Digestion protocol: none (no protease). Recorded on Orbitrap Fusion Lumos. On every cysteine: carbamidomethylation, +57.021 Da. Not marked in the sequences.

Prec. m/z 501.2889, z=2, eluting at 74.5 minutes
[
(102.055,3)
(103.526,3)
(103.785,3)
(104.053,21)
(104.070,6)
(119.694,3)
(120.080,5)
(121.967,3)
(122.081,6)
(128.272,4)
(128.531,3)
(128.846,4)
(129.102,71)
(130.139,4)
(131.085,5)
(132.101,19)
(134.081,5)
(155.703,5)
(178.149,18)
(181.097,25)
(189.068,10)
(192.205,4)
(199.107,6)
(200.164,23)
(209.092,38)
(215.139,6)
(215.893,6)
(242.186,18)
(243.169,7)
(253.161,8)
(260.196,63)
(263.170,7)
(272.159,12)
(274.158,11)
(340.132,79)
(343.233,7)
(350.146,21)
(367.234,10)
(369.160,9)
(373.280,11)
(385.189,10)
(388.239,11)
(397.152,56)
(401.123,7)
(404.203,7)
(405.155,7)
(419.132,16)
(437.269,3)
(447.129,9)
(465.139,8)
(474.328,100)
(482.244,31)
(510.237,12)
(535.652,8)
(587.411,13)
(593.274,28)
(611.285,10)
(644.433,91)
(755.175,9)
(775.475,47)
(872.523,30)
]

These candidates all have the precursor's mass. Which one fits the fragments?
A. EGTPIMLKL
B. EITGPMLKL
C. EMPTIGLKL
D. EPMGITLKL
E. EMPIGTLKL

Chosen: D (EPMGITLKL). In terms of matched b and y ions, the counts are 4 for A, 4 for B, 5 for C, 9 for D and 6 for E.

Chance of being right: 99%
Ions assigned:
mz,ion
102.055,a1
104.053,imm. M
132.101,y1
189.068,internal MG
199.107,a2
209.092,b2-H2O
215.139,internal IT
242.186,y2-H2O
243.169,y2-NH3
260.196,y2
272.159,internal GIT
340.132,b3-H2O
343.233,internal TLK
373.280,y3
388.239,y7^2+
397.152,b4-H2O
474.328,y4
510.237,b5-H2O
587.411,y5
611.285,b6-H2O
644.433,y6
775.475,y7
872.523,y8